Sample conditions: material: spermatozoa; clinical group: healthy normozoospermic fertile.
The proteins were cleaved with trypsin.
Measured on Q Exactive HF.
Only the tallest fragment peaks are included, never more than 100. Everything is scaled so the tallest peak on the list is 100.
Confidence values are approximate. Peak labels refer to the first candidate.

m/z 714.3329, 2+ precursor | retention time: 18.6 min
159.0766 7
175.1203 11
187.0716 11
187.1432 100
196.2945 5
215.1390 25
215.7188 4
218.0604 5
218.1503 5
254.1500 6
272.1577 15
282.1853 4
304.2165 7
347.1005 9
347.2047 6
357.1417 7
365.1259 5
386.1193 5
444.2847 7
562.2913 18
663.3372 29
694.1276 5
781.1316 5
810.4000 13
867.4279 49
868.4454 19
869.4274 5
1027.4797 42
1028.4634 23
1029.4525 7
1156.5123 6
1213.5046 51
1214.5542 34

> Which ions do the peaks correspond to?
  175.1203 y1
  347.2047 y3
  562.2913 y5
  663.3372 y6
  810.4000 y7
  867.4279 y8
  1027.4797 y9
  1156.5123 y10
  1213.5046 y11
  215.1390 b2
  272.1577 b3
  254.1500 b3-H2O
  187.1432 a2
  159.0766 internal GE-CO
  187.0716 internal GE
  218.0604 internal C[Carbamidomethyl]G
  347.1005 internal GEC[Carbamidomethyl]
  365.1259 internal C[Carbamidomethyl]GF

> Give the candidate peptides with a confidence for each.
TLGEC[Carbamidomethyl]GFTSQTAR, confident, 99%

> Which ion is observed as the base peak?
mz=187.1432; ion=a2; description=the first 2 residues (TL), charge 1+, minus CO

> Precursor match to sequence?
The theoretical m/z is 714.3328, which gives an error of +0.1 ppm.

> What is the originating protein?
Elongin-B (ELOB, Q15370), residues 56 to 68.